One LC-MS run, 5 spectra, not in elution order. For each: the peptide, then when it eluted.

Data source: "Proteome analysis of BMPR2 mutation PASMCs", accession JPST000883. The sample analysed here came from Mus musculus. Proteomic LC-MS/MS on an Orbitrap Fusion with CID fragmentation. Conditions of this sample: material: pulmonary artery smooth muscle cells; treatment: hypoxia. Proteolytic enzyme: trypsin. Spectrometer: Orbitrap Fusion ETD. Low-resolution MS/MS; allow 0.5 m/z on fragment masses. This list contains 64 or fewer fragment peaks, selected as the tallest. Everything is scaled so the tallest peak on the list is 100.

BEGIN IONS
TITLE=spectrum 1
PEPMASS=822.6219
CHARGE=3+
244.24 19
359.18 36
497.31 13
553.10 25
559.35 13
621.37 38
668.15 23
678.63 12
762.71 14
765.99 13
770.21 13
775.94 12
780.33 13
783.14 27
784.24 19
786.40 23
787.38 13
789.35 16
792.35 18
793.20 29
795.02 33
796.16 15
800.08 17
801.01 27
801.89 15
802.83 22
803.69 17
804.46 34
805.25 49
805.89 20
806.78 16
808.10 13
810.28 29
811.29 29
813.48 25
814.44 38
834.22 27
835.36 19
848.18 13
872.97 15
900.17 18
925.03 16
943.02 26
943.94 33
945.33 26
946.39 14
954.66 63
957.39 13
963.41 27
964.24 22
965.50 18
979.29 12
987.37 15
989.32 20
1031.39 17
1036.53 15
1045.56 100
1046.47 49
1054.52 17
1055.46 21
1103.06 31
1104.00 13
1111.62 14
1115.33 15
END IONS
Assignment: C[+57.0215]NMFDDC[+57.0215]GDGSDEEDC[+57.0215]SIDPK - almost certain, 99%
Fragment matches: 244.24 y2 | 359.18 y3 | 553.10 b4 | 559.35 y5 | 621.37 b11-H2O²⁺ | 668.15 b5 | 762.71 y14²⁺ | 783.14 b6 | 834.22 y7 | 835.36 y7 M+1 | 943.02 b7 | 945.33 y8-H2O or b16-H2O²⁺ | 954.66 b16²⁺ | 957.39 y17²⁺ | 963.41 y8 | 964.24 y8 M+1 | 1045.56 b18-H2O²⁺ | 1054.52 b18²⁺ | 1103.06 b19-H2O²⁺ | 1115.33 b9
Elution time: 40.2 minutes

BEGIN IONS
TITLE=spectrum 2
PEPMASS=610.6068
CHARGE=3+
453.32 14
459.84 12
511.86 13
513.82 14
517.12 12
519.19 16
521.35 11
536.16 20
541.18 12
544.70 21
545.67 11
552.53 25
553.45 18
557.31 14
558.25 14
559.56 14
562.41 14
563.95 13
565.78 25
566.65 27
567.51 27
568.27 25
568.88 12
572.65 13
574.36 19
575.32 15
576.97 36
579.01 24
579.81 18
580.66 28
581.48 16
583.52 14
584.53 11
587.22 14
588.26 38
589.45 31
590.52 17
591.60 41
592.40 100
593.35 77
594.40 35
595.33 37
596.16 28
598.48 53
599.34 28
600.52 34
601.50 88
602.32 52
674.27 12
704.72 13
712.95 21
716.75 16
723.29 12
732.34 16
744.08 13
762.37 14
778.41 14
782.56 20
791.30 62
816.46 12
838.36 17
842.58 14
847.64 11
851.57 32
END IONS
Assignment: VHWEPQQSC[+57.0215]AATQC[+57.0215]K - highly likely, 95%
Fragment matches: 453.32 b7²⁺ | 536.16 y4 | 576.97 b9²⁺ | 591.60 y10²⁺ | 762.37 b13²⁺ | 838.36 y7 | 842.58 b14²⁺
Elution time: 19.7 minutes

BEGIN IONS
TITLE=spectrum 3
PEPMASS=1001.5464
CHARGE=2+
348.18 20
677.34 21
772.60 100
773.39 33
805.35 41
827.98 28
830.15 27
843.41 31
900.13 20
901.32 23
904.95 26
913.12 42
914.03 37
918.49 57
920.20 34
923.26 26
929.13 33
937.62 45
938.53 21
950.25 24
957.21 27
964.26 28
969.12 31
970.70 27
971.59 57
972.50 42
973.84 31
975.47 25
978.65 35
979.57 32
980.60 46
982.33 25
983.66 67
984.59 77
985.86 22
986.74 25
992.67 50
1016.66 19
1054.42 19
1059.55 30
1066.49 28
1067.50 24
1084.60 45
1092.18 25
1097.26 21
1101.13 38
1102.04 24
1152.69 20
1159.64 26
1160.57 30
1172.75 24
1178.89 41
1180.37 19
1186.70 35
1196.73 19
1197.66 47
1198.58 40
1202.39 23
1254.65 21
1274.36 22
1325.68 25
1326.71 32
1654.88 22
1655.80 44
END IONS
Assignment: TIEDLRDKILGATIDNSK - almost certain, 99%
Fragment matches: 348.18 y3 | 677.34 y6 | 772.60 y14²⁺ | 805.35 y8 | 827.98 b15²⁺ | 830.15 y15²⁺ | 843.41 b7 | 918.49 y9 | 971.59 b8 | 972.50 b8 M+1 | 992.67 precursor-H2O²⁺ | 1066.49 b9-H2O | 1067.50 b9-H2O M+1 | 1084.60 b9 | 1159.64 y11 | 1197.66 b10 | 1198.58 b10 M+1 | 1254.65 b11 | 1325.68 b12 | 1654.88 b15
Elution time: 59.3 minutes

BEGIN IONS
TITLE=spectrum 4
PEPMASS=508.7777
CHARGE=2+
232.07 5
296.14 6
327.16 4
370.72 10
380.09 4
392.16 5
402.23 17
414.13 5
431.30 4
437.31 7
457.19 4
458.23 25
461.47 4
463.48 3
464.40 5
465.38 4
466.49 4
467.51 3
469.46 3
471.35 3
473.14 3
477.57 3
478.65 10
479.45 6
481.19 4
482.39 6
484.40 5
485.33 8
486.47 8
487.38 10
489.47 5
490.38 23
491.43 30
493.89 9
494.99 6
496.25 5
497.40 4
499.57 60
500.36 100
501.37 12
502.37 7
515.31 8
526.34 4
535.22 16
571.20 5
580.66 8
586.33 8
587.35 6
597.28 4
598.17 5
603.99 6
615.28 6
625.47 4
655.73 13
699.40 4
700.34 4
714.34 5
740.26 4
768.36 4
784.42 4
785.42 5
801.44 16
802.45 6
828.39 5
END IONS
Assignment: TNSQALGLGR - almost certain, 99%
Fragment matches: 232.07 y2 | 327.16 y3-H2O | 402.23 y4 | 414.13 b4-NH3 | 431.30 b4 | 458.23 y9²⁺ | 499.57 precursor-H2O²⁺ | 515.31 y5 | 586.33 y6 | 597.28 b6-H2O | 615.28 b6 | 714.34 y7 | 768.36 b8-NH3 | 784.42 y8-NH3 | 785.42 b8 | 801.44 y8 | 802.45 y8 M+1
Elution time: 21.6 minutes

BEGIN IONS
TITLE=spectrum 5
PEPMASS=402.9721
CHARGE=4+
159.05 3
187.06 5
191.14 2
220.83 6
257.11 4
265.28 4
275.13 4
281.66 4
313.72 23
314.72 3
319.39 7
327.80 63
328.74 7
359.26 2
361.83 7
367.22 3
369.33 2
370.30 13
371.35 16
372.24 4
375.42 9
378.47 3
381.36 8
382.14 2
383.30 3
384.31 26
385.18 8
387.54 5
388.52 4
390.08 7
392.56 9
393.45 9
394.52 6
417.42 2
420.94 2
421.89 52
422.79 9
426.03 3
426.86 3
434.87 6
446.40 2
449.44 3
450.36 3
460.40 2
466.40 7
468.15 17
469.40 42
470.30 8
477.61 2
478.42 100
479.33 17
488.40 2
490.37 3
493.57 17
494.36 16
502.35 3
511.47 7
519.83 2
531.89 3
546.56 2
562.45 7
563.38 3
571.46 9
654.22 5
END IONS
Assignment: GHC[+57.0215]IWLTPDILKR - almost certain, 98%
Fragment matches: 159.05 imm. W | 327.80 b5²⁺ | 371.35 y6²⁺ | 375.42 b6-H2O²⁺ or y9-H2O³⁺ | 381.36 y9³⁺ | 384.31 b6²⁺ | 421.89 y7²⁺ | 468.15 b4 | 469.40 y8-H2O²⁺ | 478.42 y8²⁺ | 571.46 y9²⁺
Elution time: 53.1 minutes